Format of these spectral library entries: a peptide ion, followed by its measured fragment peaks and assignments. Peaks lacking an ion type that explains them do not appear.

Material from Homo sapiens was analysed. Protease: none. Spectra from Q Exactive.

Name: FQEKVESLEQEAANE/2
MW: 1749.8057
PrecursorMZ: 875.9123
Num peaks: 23
120.081 227 immonium F
186.088 284 int(AN)
240.097 224 int(QE-H2O)
245.076 374 y2-NH3
258.108 237 int(QE)
262.104 786 y2
276.133 275 b2
316.113 228 y3-NH3
405.178 116 b3
609.803 217 b10^2
614.326 211 b5-H2O
632.337 269 b5
709.845 183 b12^2
761.385 564 b6
830.407 158 b7-H2O
943.486 269 b8-H2O
961.501 451 b8
1072.526 199 b9-H2O
1090.530 314 b9
1218.609 169 b10
1347.644 999 b11
1418.681 271 b12
1489.708 303 b13
Certainty: 99%

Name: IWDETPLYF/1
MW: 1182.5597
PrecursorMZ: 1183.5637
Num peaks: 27
183.149 76 int(PL-CO)
211.144 197 int(PL)
272.175 37 a2
277.154 33 int(LY)
300.170 97 b2
302.113 39 int(WD)
329.149 300 y2
346.124 100 int(DET)
374.207 277 int(PLY)
415.197 78 b3
431.156 56 int(WDE)
475.255 44 int(TPLY)
532.203 95 int(WDET)
539.286 999 y4
544.239 65 b4
617.292 72 a5
627.276 122 b5-H2O
640.334 126 y5
645.286 157 b5
724.326 74 b6-H2O
742.339 93 b6
837.413 84 b7-H2O
855.423 129 b7
990.490 37 a8
1000.476 142 b8-H2O
1018.486 241 b8
1165.557 60 precursor-H2O
Certainty: 99%